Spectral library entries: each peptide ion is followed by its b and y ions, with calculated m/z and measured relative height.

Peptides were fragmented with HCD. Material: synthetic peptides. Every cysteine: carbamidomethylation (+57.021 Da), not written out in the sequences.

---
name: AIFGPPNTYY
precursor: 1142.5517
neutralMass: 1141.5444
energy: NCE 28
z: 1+
mzs: [754.341, 811.362, 958.430, 798.414, 657.288, 961.478, 389.218, 486.271, 697.367, 583.324]
intensities: [100, 21, 11, 9, 7, 6, 4, 4, 4, 2]
label: ["y6", "y7", "y8", "b8", "y5", "b9", "b4", "b5", "b7", "b6"]

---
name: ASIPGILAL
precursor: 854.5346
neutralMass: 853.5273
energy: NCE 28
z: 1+
mzs: [583.381, 539.319, 426.235, 696.465, 652.403, 723.440, 316.223, 272.160]
intensities: [100, 11, 7, 5, 4, 3, 2, 1]
label: ["y6", "b6", "b5", "y7", "b7", "b8", "y3", "b3"]

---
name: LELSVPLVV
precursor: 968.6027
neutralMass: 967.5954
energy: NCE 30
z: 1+
mzs: [427.292, 243.134, 217.155, 356.218, 443.250, 542.318, 330.239, 526.360, 752.455, 639.371]
intensities: [100, 45, 23, 16, 12, 8, 4, 4, 3, 2]
label: ["y4", "b2", "y2", "b3", "b4", "b5", "y3", "y5", "b7", "b6"]

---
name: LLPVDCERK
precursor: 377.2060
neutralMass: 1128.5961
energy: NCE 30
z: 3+
mzs: [707.314, 452.221, 806.383, 592.287, 403.695, 227.175, 354.161, 303.214, 296.647, 432.257, 147.113, 152.111]
intensities: [100, 61, 52, 28, 17, 14, 8, 7, 6, 4, 2, 2]
label: ["y5", "y7++", "y6", "y4", "y6++", "b2", "y5++", "y2", "y4++", "y3", "y1", "y2++"]

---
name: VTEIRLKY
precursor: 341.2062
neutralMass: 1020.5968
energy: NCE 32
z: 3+
mzs: [692.445, 182.081, 821.488, 579.361, 310.176, 461.771, 346.726, 411.248, 201.123, 423.260]
intensities: [100, 45, 36, 26, 10, 10, 7, 5, 3, 3]
label: ["y5", "y1", "y6", "y4", "y2", "y7++", "y5++", "y6++", "b2", "y3"]

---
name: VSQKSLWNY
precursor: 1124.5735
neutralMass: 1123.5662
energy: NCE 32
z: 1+
mzs: [643.377, 530.293, 829.457, 443.261, 810.414, 943.500, 315.166, 296.124, 482.203, 938.473, 187.108, 1025.505]
intensities: [100, 88, 61, 44, 39, 23, 20, 9, 9, 8, 7, 6]
label: ["b6", "b5", "b7", "b4", "y6", "b8", "b3", "y2", "y3", "y7", "b2", "y8"]

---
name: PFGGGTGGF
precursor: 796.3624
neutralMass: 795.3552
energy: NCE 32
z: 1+
mzs: [245.128, 302.150, 552.241, 359.171, 699.310, 416.193, 166.086, 381.177, 280.129, 517.241, 223.108, 495.220, 574.262, 438.198, 631.283]
intensities: [100, 88, 69, 57, 51, 41, 39, 36, 34, 34, 33, 26, 20, 18, 16]
label: ["b2", "b3", "y7", "b4", "y8", "b5", "y1", "y4", "y3", "b6", "y2", "y6", "b7", "y5", "b8"]

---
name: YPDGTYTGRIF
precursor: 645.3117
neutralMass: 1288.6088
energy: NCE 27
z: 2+
mzs: [563.780, 1029.500, 914.473, 756.404, 593.341, 1126.553, 166.086, 261.123, 376.150, 506.230, 562.772, 492.293, 857.452, 534.219, 433.172, 1011.453, 435.271, 697.283, 279.170, 515.254, 798.330]
intensities: [100, 44, 28, 27, 19, 14, 13, 11, 11, 11, 11, 10, 10, 7, 4, 4, 2, 2, 1, 1, 1]
label: ["y10++", "y9", "y8", "y6", "y5", "y10", "y1", "b2", "b3", "b9++", "b10++", "y4", "y7", "b5", "b4", "b9", "y3", "b6", "y2", "y9++", "b7"]

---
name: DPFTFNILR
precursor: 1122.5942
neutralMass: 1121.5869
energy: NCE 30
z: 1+
mzs: [1007.567, 175.119, 722.314, 835.398, 461.203, 288.203, 662.398, 948.483]
intensities: [100, 5, 3, 3, 2, 1, 1, 1]
label: ["y8", "y1", "b6", "b7", "b4", "y2", "y5", "b8"]

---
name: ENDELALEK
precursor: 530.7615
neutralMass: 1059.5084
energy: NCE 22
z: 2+
mzs: [460.277, 573.361, 389.239, 276.155, 817.430, 147.113, 702.403, 244.093, 409.219, 466.240, 359.120, 931.473, 488.162, 601.246, 672.284]
intensities: [100, 57, 53, 42, 29, 26, 15, 10, 5, 5, 3, 3, 2, 1, 1]
label: ["y4", "y5", "y3", "y2", "y7", "y1", "y6", "b2", "y7++", "y8++", "b3", "y8", "b4", "b5", "b6"]

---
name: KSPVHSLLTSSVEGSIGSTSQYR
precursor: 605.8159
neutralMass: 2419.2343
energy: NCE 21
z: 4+
mzs: [798.374, 755.399, 741.353, 553.273, 711.883, 683.372, 503.935, 654.321, 618.851, 560.637, 456.233, 474.924, 840.452, 338.182, 569.317, 541.630, 455.917, 466.241, 175.119, 327.664, 371.180, 399.691, 528.259, 911.458, 375.219, 431.761, 499.749, 703.359, 811.941, 1055.512, 482.285, 883.968]
intensities: [100, 67, 24, 21, 21, 19, 17, 16, 15, 13, 11, 9, 9, 8, 8, 7, 6, 5, 4, 4, 4, 4, 4, 4, 3, 3, 3, 3, 3, 3, 2, 2]
label: ["y7", "b15++", "y6", "y4", "b14++", "b13++", "b15+++", "y5", "b12++", "b17+++", "y8++", "b14+++", "b17++", "y2", "b11++", "b16+++", "b13+++", "y3", "y1", "y5++", "y6++", "y7++", "y10++", "y8", "b7++", "b8++", "y9++", "y20+++", "b16++", "y10", "b9++", "b18++"]

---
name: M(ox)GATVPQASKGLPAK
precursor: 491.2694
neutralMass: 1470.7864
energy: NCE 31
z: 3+
mzs: [498.795, 996.584, 205.064, 315.203, 771.472, 276.101, 147.113, 700.435, 548.330, 485.308, 899.531, 476.217, 598.854, 218.150, 350.721, 386.240, 613.403, 634.372, 662.883, 377.149, 450.269]
intensities: [100, 25, 18, 18, 18, 12, 10, 10, 9, 6, 5, 4, 4, 3, 3, 3, 3, 3, 3, 2, 2]
label: ["y10++", "y10", "b2", "y3", "y8", "b3", "y1", "y7", "y11++", "y5", "y9", "b5", "y12++", "y2", "y7++", "y8++", "y6", "y13++", "y14++", "b4", "y9++"]